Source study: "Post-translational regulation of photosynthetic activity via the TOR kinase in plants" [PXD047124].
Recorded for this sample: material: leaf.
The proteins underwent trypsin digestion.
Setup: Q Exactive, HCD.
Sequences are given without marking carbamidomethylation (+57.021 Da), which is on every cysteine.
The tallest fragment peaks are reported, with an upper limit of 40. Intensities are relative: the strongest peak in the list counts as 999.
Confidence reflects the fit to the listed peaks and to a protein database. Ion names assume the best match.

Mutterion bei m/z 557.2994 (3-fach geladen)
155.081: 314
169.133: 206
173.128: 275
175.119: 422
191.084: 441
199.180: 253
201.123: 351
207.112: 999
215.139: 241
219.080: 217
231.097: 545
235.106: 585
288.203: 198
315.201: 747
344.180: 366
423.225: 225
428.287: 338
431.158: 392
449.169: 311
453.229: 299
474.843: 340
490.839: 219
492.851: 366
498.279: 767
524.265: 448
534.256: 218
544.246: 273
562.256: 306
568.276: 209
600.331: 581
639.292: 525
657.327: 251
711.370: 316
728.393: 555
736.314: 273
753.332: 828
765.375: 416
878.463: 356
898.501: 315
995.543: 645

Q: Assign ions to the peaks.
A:
ion	m/z
internal PG	155.081
a2	191.084
y2-NH3	201.123
b2	219.080
internal TE	231.097
y3	315.201
internal TEI	344.180
y4	428.287
b4-H2O	431.158
b4	449.169
y10++	498.279
a5	534.256
b5-H2O	544.246
b5	562.256
internal PGLQGD	568.276
y6	600.331
b6-H2O	657.327
y7-NH3	711.370
y7	728.393
y9	898.501
y10	995.543

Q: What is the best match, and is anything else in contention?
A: {"SMTEIIPGLQGDLPAK": "confident"}